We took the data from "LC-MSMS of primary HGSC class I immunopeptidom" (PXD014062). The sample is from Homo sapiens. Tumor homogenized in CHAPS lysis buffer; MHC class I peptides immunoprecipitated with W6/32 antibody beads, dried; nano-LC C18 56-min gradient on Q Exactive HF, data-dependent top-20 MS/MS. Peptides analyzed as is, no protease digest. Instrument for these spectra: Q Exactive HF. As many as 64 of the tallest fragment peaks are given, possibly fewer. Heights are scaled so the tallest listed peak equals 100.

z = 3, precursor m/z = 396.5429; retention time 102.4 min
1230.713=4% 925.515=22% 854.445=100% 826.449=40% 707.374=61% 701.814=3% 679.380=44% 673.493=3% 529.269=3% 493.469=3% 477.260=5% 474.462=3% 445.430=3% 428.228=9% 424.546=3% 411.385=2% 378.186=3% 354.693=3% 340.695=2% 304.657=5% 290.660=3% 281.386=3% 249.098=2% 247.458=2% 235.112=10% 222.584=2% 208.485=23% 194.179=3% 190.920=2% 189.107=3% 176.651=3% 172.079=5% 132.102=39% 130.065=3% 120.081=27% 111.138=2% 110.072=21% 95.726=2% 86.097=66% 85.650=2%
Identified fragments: 86.097 [Imm-L/I]; 110.072 [Imm-H]; 120.081 [Imm-F]; 132.102 [y(1)]; 235.112 [y(2)]; 249.098 [b(2)-NH3]; 304.657 [b(4)++]; 477.260 [b(7)++]; 679.380 [a(5)]; 707.374 [b(5)]; 826.449 [a(6)]; 854.445 [b(6)]
Ranking: {"HQRWVFVCL": "99%"}
Modifications: none; Molecular formula: C56H82N16O11S; Theoretical neutral mass: 1186.6070 Da; Precursor error: -0.1 ppm; Intensity explained: 77%; Bond coverage: 5 of 8; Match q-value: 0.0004; Source protein: Delta(24)-sterol reductase (DHCR24, Q15392); Position in protein: 29-37; Order taken from the database: H1-W4